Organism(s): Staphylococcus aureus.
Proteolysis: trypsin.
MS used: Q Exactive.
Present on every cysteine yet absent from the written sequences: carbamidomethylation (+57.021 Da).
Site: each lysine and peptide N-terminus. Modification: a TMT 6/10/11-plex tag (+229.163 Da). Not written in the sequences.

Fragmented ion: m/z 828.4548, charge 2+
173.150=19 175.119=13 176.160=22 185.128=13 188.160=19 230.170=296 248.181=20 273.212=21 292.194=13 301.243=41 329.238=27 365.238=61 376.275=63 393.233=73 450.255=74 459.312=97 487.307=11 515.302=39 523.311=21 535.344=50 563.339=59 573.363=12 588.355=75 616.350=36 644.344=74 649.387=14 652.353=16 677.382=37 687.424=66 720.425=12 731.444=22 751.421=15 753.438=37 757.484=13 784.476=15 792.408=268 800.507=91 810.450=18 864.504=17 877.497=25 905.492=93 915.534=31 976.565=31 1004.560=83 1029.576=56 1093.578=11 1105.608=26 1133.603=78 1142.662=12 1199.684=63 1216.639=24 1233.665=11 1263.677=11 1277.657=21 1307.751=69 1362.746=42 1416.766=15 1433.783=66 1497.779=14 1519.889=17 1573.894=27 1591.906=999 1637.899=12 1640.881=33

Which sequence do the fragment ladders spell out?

Charge 2+ and m/z 828.4548 put the neutral mass of the precursor at 1654.895 Da.

Stepping through the y ions from the C-terminus, beginning from water plus a proton (19.018):
y1 376.275: +357.257 = K(+229.16)
y2 523.311: +147.036 = M(+15.99)
y3 652.353: +129.042 = E
y4 751.421: +99.068 = V
y5 864.504: +113.083 = L/I
y7 1093.578: +229.074 = possibly D + N
y9 1263.677: +170.099 = possibly A + V, or G + L/I
Remainder from the last y ion to MH+: 392.23 = Y with the terminal +229.16

Beginning at a proton (1.007), read the b ions from the N-terminus:
b1 393.233: +392.226 = Y with the terminal +229.16
b2 450.255: +57.022 = G
b3 563.339: +113.084 = L/I
b4 677.382: +114.043 = N
b5 792.408: +115.026 = D
b6 905.492: +113.084 = L/I
b7 1004.560: +99.068 = V
b8 1133.603: +129.043 = E
From the last b ion up to MH+ less water: 504.29 = possibly K(+229.16) + M(+15.99)

Match: YGINDIVEM[Oxidation]K, calculated mass 1654.901 Da. The steps do not tell L from I, so the letters chosen there are not shown by the ladders.

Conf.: 0.99
Fragment assignments: 376.28 y1, 523.31 y2, 652.35 y3, 751.42 y4, 864.50 y5, 1093.58 y7, 1263.68 y9, 393.23 b1, 450.26 b2, 563.34 b3, 677.38 b4, 792.41 b5, 905.49 b6, 1004.56 b7, 1133.60 b8, 459.31 y2-CH4SO, 588.36 y3-CH4SO, 687.42 y4-CH4SO, 800.51 y5-CH4SO, 915.53 y6-CH4SO, 1029.58 y7-CH4SO, 1142.66 y8-CH4SO, 1199.68 y9-CH4SO, 1216.64 b9-CH4SO, 365.24 a1, 535.34 a3, 649.39 a4, 877.50 a6, 976.57 a7, 1105.61 a8, 230.17 whole tag